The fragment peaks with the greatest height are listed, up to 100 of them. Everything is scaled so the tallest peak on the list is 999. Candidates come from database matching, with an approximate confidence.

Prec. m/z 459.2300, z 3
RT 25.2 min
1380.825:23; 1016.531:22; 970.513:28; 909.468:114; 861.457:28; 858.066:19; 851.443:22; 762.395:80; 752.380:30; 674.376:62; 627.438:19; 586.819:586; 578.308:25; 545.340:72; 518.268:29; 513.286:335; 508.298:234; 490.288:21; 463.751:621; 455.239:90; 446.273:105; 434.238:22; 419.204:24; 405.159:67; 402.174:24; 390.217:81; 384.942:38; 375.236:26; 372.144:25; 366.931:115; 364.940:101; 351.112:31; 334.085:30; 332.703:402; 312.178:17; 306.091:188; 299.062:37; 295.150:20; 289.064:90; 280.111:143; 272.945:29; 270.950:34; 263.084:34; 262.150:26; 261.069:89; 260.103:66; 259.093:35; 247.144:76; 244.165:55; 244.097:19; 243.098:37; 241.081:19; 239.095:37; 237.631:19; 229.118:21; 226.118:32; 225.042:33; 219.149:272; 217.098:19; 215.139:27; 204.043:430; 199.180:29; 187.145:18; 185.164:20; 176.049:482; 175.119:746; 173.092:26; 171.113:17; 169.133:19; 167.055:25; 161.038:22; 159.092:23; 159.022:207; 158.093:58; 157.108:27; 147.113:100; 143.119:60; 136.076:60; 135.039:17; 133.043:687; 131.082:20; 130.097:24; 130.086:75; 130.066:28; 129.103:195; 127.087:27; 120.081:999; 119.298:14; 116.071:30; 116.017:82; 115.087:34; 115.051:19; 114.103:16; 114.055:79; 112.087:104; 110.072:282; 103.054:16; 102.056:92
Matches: {"[Carbamyl]-C[Carbamidomethyl]FVFDRPVHR": 0.99}
Modifications: carbamylation on the N-terminus and carbamidomethylation on C1
Elemental formula: C61H90N20O15S
Calculated mass: 1374.6615 Da
Precursor error: +4.8 ppm
Intensity explained: 67%
Backbone bonds with an ion: 8 of 9
Taxon: Homo sapiens
Measured neutral mass: 1374.668 Da
Peak labels: 120.081: Imm-F | 175.119: y1 | 133.043: Imm-C(cam) | 463.751: y7²⁺ | 586.819: y9²⁺ | 176.049: a1 | 204.043: b1 | 332.703: y5²⁺ | 513.286: y8²⁺ | 110.072: Imm-H | 219.149: FV-CO internal | 508.298: y4 | 909.468: y7-NH3 | 112.087: Imm-R-NH3 | 455.239: y7-NH3²⁺ | 390.217: y6²⁺ | 762.395: y6-NH3 | 247.144: FV internal | 158.093: y1-NH3 | 351.112: b2 | 518.268: VFDR internal | 157.108: y1-H2O | 578.308: y9-NH3²⁺ | 419.204: FDR internal | 490.288: y4-H2O | 295.150: y2-NH3 | 312.178: y2

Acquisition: Taxonomy: Homo sapiens. Conditions of this sample: material: lung tissue; clinical group: adjacent non-tumor lung; method: label-free LC-MS/MS, Q Exactive, basic reversed-phase fractionation; fraction: bRPLC fraction 09. Proteins were digested with trypsin. Method used for fragmentation: HCD.